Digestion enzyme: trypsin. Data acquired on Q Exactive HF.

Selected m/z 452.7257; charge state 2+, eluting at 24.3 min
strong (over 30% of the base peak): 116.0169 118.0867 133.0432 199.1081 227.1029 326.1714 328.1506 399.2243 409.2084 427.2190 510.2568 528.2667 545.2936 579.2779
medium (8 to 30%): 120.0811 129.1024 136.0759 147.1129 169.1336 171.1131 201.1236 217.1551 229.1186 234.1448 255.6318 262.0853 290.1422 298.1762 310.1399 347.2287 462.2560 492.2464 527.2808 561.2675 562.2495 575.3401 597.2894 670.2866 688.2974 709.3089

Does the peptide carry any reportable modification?
Yes. The peptide carries the following: carbamidomethylation on C6.

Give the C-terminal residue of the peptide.
V, that is, valine.

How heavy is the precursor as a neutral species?
The expression (m/z − 1.00728) × 2 evaluates to 903.437 Da.

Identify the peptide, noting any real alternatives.
TPEVTC[+57.0215]VV [99%]

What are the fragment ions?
{"y1": 118.0867, "y2": 217.1551, "b2": 199.1081, "b3": 328.1506, "b4": 427.2190, "b5": 528.2667, "b6": 688.2974, "b3-18": 310.1399, "b4-18": 409.2084, "b5-18": 510.2568, "b6-18": 670.2866, "a2": 171.1131, "a4": 399.2243, "int VT": 201.1236, "int PE": 227.1029, "int EV": 229.1186, "int TC[+57.0215]": 262.0853, "int PEV": 326.1714, "immonium C(cam)": 133.0432}

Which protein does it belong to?
Immunoglobulin gamma-1 heavy chain (P0DOX5), residues 258 to 265; number of other genes with the same peptide: 4.

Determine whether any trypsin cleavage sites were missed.
No missed sites.